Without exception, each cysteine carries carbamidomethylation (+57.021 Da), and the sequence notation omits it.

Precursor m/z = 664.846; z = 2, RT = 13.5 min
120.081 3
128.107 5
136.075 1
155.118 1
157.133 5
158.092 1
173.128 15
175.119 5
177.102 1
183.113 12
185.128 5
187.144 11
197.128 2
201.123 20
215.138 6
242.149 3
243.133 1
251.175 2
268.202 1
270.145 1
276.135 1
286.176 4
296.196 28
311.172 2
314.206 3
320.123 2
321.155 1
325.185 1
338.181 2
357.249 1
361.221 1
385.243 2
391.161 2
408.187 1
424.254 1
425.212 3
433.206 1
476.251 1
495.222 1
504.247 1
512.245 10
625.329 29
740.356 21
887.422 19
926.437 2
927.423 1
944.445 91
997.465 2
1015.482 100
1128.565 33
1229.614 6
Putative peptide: VTIAGFDLSSYR
Confidence in the match: very high
Mods: none; Chemical formula: C60H93N15O19; Cleavages seen: 11 of 11; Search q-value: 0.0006; Precursor neutral mass: 1327.677 Da; Order taken from the database: none
Peak labels: 120.081 is immonium F, 136.075 is immonium Y, 157.133 is int. IA-CO, 158.092 is y1-NH3, 173.128 is a2, 175.119 is y1, 183.113 is b2-H2O, 185.128 is int. IA, 187.144 is int. TI-CO, 197.128 is int. TI-H2O, 201.123 is b2, 215.138 is int. TI, 242.149 is int. IAG, 276.135 is int. AGF, 286.176 is int. TIA, 296.196 is b3-H2O, 314.206 is b3, 320.123 is int. GFD, 321.155 is y2-NH3, 338.181 is y2, 357.249 is a4, 385.243 is b4, 391.161 is int. AGFD, 408.187 is y3-NH3, 424.254 is b5-H2O, 425.212 is y3, 433.206 is int. GFDL, 495.222 is y4-NH3, 512.245 is y4, 625.329 is y5, 740.356 is y6, 887.422 is y7, 926.437 is y8-H2O, 927.423 is y8-NH3, 944.445 is y8, 997.465 is y9-H2O, 1015.482 is y9, 1128.565 is y10, 1229.614 is y11

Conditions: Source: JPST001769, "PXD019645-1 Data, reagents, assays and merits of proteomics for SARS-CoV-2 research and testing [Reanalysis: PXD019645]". Enzyme: trypsin. Analysis was carried out on Orbitrap Fusion Lumos.